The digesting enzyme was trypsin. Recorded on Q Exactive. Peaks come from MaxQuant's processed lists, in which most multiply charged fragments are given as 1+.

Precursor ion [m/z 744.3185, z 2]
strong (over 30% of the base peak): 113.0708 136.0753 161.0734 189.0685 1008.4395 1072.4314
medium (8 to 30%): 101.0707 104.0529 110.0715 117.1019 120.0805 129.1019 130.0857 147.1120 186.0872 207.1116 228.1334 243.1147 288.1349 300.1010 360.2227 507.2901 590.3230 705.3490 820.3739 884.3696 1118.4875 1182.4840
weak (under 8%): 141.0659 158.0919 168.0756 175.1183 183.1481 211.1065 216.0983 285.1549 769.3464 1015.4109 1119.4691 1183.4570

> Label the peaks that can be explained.
ion	m/z
y1 +K	147.1120
y4 +GGV	360.2227
y5 +F	507.2901
y7 +DM[Oxidation]	769.3464
y8 +D	884.3696
y9 +M	1015.4109
y10 +G	1072.4314
b2 +GM	189.0685
b3 +V	288.1349
y1-H2O	129.1019
y1-NH3	130.0857
y6-CH4SO	590.3230
y7-CH4SO	705.3490
y8-CH4SO	820.3739
y10-CH4SO	1008.4395
y11-H2O	1182.4840
y11-NH3	1183.4570
a2	161.0734
int(QG-CO)	158.0919
int(QG)	186.0872
int(VQ)	228.1334
int(VQG)	285.1549
imm Q	101.0707
imm M	104.0529
imm F	120.0805

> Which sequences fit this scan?
1. GMVQGMDDM[Oxidation]FGGVK, probability 99%